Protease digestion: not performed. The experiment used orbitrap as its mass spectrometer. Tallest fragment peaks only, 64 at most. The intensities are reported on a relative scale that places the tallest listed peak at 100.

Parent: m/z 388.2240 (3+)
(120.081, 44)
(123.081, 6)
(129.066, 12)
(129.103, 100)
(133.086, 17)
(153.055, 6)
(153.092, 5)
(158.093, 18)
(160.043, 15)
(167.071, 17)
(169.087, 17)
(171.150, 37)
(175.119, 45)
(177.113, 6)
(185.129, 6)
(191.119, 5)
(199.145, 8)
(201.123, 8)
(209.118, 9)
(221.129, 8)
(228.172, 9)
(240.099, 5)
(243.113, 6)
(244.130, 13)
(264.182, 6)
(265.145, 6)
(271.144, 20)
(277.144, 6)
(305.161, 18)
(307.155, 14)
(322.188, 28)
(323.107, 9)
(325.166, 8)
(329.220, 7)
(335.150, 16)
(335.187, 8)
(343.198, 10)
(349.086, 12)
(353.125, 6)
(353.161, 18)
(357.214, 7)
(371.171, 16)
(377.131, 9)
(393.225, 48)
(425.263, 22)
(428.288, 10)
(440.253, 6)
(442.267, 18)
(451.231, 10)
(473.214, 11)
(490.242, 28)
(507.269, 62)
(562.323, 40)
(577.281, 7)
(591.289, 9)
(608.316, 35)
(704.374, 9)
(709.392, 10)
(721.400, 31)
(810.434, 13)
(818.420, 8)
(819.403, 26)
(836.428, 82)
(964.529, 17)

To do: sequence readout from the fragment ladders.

For the precursor at m/z 388.2240 in charge state 3+, the neutral mass is 1161.650 Da.

y series read C-terminus first; origin at water plus a proton (19.018):
y1 175.119: +156.101 = R
y2 322.188: +147.069 = F
y3 393.225: +71.037 = A
y4 507.269: +114.044 = N
y5 608.316: +101.047 = T
y6 721.400: +113.084 = L/I
y7 836.428: +115.028 = D
y8 964.529: +128.101 = K
From the last y ion up to MH+: 198.13 = possibly V + V

b ions: N-terminus first, starting mass one proton (1.007):
b2 199.145: +198.138 = possibly V + V
b4 442.267: +243.122 = possibly D + K, or R + S

Together the steps give (198.138 Da)KDLTNAFR, with each open stretch written as its mass. L stands for leucine or isoleucine, which have the same mass.

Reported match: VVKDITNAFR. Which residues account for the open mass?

198.138 = VV (calculated 198.137)
Whole peptide: calculated 1161.651 Da, measured 1161.650.

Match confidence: confident
Assignments: 120.08 = imm F, 158.09 = y1-NH3, 171.15 = a2, 175.12 = y1, 199.15 = b2, 228.17 = internal-VK, 244.13 = internal-KD, 305.16 = y2-NH3, 322.19 = y2, 343.20 = internal-VKD, 357.21 = internal-KDI, 393.23 = y3, 442.27 = b4, 490.24 = y4-NH3, 507.27 = y4, 591.29 = y5-NH3, 608.32 = y5, 704.37 = y6-NH3, 721.40 = y6, 818.42 = y7-H2O, 819.40 = y7-NH3, 836.43 = y7, 964.53 = y8